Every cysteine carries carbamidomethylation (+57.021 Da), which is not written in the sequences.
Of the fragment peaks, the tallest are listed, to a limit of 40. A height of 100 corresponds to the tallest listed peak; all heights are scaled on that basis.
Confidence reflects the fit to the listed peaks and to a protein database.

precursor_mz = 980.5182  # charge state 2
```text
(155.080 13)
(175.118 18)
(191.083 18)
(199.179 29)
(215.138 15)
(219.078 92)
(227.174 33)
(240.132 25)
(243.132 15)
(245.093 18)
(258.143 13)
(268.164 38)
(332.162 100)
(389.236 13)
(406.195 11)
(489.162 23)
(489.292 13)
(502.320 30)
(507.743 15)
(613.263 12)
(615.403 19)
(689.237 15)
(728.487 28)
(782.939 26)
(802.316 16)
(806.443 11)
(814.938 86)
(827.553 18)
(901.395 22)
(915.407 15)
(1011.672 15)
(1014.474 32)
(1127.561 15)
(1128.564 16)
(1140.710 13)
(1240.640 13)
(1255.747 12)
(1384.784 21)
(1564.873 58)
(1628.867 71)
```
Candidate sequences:
- M(+15.99)ALPM(+15.99)EDEALVLLLIEK - secure, 99%
Modified residues: oxidation on M1 and oxidation on M5
Calculated monoisotopic mass: 1959.0308 Da
Intensity explained: 78%
Backbone bonds with an ion: 11 of 16
Observed mass: 1959.022 Da
Fragment matches: 389.24 is y3, 502.32 is y4, 615.40 is y5, 728.49 is y6, 827.55 is y7, 1011.67 is y9, 1140.71 is y10, 1255.75 is y11, 1384.78 is y12, 1628.87 is y14, 814.94 is y14(2+), 219.08 is b2, 332.16 is b3, 258.14 is y2-18, 1564.87 is y14-64, 782.94 is y14-64(2+), 155.08 is b2-64, 268.16 is b3-64, 191.08 is a2, 199.18 is internal-LL-28, 215.14 is internal-IE-28, 227.17 is internal-LL, 243.13 is internal-IE, 245.09 is internal-PM(+15.99), 489.16 is internal-PM(+15.99)ED, 689.24 is internal-PM(+15.99)EDEA

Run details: Proteolytic enzyme: trypsin. Instrument: Orbitrap Fusion Lumos; fragmentation: HCD.